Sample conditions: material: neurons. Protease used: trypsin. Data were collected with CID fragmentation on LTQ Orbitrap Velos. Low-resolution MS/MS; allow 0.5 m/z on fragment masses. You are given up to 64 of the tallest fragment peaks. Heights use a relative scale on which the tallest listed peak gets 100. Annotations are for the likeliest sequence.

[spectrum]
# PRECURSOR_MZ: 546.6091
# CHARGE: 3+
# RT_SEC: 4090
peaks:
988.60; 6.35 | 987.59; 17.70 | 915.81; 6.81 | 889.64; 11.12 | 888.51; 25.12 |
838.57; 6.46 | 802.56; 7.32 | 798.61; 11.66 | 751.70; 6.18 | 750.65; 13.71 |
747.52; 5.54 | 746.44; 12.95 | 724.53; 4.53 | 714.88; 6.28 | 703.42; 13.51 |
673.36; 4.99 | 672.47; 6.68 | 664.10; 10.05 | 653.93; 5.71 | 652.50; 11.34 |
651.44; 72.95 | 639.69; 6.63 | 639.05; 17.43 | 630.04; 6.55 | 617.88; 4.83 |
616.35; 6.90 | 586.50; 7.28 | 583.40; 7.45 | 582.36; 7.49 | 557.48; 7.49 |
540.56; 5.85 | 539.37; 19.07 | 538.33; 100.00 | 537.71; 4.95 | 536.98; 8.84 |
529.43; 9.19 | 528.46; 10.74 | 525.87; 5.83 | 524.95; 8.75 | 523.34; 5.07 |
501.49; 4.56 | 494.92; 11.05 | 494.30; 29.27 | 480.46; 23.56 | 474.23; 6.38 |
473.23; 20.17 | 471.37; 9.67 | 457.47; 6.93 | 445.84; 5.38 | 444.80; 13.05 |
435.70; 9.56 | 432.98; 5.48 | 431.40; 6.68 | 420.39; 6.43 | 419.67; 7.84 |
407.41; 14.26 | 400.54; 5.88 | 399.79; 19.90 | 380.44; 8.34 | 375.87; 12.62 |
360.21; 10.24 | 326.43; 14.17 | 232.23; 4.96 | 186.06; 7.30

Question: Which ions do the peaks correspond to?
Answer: y3 (407.41) | y4 (538.33) | y5 (651.44) | y5++ (326.43) | y6 (750.65) | y6++ (375.87) | b5 (557.48) | b6 (672.47) | b7++ (380.44) | b8 (888.51) | b8++ (444.80) | b9 (987.59) | b9++ (494.30) | b11++ (616.35) | b13++ (746.44) | y5 iso1 (652.50) | y6 iso1 (751.70) | b8 iso1 (889.64) | b9 iso1 (988.60)

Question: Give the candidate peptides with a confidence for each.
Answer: GKIEEDSEVLMM(+15.99)IK, 95%

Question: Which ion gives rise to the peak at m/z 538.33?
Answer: At m/z 538.33: y4, corresponding to the last 4 residues (MMIK), charge 1+.

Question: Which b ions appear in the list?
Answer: b5, b6, b7, b8, b9, b11 and b13.

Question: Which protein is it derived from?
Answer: Protein CutA (CUTA, O60888), residues 111 to 124.